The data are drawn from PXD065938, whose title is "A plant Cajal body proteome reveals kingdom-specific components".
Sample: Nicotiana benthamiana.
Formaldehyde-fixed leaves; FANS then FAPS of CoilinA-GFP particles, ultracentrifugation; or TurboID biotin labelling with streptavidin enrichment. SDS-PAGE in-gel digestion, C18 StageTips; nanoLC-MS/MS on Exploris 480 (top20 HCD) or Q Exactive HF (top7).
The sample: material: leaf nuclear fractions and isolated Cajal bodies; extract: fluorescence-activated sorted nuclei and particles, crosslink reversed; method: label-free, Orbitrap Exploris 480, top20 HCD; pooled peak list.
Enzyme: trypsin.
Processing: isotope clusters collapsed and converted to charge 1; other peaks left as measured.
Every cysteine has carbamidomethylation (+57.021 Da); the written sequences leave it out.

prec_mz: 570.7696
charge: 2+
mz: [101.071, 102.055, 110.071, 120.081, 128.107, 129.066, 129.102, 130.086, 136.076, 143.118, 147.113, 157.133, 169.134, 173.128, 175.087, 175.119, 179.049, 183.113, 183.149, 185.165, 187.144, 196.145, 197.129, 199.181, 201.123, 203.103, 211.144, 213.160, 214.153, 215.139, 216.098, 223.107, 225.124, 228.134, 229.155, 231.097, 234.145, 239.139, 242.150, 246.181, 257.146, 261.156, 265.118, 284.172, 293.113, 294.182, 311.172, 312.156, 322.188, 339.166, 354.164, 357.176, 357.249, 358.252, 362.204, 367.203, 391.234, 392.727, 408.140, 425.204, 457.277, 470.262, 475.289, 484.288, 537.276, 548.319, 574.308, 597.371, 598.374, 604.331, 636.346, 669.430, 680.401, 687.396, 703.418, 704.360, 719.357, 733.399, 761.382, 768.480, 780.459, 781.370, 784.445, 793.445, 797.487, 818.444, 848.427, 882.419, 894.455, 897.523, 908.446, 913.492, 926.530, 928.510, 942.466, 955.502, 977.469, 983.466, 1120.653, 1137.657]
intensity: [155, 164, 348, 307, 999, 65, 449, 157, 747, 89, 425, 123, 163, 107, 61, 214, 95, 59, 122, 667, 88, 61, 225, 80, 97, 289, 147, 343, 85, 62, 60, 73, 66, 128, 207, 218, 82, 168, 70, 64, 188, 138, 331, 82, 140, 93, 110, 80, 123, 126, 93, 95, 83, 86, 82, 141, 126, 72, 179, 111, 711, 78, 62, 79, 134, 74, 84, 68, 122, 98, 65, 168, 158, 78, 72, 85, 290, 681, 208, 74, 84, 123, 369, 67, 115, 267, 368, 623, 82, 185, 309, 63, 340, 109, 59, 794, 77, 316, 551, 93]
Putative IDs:
#1 YEDPVSQFR (confident)
PTMs: none
Elemental formula: C51H73N13O17
Monoisotopic mass: 1139.5247 Da
Error: -0.1 ppm
Share of listed intensity explained: 20%
Bond coverage: 7 of 8
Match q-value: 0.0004
Observed mass: 1139.525 Da
Order not fixed by the main ion series: S6-Q7
Assigned peaks:
175.12: y1
322.19: y2
537.28: y4
636.35: y5
733.40: y6
367.20: y6++
848.43: y7
977.47: y8
293.11: b2
408.14: b3
265.12: a2
101.07: imm(Q)
102.06: imm(E)
120.08: imm(F)
136.08: imm(Y)